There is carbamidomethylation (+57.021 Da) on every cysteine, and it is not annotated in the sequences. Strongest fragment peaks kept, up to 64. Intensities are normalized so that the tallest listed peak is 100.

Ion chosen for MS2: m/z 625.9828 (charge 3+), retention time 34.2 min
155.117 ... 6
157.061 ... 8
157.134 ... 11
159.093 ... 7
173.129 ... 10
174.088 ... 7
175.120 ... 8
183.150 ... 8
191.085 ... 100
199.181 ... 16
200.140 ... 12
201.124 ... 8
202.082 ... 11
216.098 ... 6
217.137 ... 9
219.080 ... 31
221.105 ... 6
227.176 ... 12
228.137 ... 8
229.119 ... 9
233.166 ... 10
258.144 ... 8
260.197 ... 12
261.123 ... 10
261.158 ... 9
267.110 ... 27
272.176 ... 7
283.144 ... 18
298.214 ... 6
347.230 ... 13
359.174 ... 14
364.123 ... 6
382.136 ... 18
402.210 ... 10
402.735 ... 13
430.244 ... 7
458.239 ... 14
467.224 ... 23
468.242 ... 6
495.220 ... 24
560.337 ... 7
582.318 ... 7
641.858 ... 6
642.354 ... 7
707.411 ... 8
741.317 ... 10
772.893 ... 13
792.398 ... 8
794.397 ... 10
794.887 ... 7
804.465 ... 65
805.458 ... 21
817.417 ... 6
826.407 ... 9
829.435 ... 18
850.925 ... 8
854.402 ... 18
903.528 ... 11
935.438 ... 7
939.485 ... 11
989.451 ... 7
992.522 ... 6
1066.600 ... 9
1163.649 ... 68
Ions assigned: internal SI-CO 173.13, a2 191.09, internal SI 201.12, b2 219.08, internal ID 229.12, y2 260.20, internal PY 261.12, internal EH 267.11, y3 347.23, internal PFN 359.17, internal DEH-H2O 364.12, internal DEH 382.14, y7(2+) 402.74, internal VPFN 458.24, internal IDEH 495.22, y5 560.34, y11-H2O(2+) 641.86, y11-H2O(2+) M+1 642.35, y6 707.41, y13(2+) 772.89, y7 804.47, y14(2+) 829.44, y8 903.53, y9 1066.60, y10 1163.65
Proposed peptides: {"SMIDEHPYVPFNVSIK": "99%"}
Calculated monoisotopic mass: 1874.9237 Da | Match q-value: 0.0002

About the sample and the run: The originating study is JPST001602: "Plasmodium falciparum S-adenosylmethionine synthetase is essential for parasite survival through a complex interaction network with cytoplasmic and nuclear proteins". Sample details: organism: Plasmodium falciparum; strain: NF54; extract: streptavidin pull-down of biotinylated proteins; method: nanoLC-MS/MS Orbitrap Exploris 480 DDA positive mode. Proteolysis was carried out with trypsin. Fragmentation type: HCD.